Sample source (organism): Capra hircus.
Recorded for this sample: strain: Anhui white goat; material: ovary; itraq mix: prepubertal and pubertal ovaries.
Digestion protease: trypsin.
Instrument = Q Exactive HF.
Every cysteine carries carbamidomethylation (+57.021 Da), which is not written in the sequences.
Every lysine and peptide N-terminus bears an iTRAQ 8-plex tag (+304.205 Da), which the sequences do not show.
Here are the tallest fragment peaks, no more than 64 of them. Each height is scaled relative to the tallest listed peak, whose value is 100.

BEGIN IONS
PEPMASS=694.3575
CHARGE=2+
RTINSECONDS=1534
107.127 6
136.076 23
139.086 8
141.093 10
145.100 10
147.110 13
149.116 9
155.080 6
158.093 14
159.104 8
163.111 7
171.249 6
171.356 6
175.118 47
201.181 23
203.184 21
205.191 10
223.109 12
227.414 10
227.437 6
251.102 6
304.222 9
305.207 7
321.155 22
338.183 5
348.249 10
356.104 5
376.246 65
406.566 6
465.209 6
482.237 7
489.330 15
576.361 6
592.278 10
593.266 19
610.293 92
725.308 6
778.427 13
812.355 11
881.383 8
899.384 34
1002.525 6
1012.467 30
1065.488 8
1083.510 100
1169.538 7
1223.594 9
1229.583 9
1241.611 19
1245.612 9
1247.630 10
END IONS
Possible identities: {"ALSSDQGSYR": "very high"}
Mods: only the fixed ones
Elemental formula: C51[13C]7H94N17[15N]O21
Calculated mass: 1386.7046 Da
Mass error: -3.0 ppm
Explained intensity: 56%
Residues whose order the peaks leave open: G7-S8
Ion assignments: {"175.118": "y1", "338.183": "y2", "482.237": "y4", "610.293": "y5", "725.308": "y6", "812.355": "y7", "899.384": "y8", "1012.467": "y9", "376.246": "b1", "489.330": "b2", "576.361": "b3", "778.427": "b5", "158.093": "y1-NH3", "321.155": "y2-NH3", "465.209": "y4-NH3", "592.278": "y5-H2O", "593.266": "y5-NH3", "881.383": "y8-H2O", "348.249": "a1", "223.109": "internal-SY-CO", "251.102": "internal-SY", "136.076": "imm. Y"}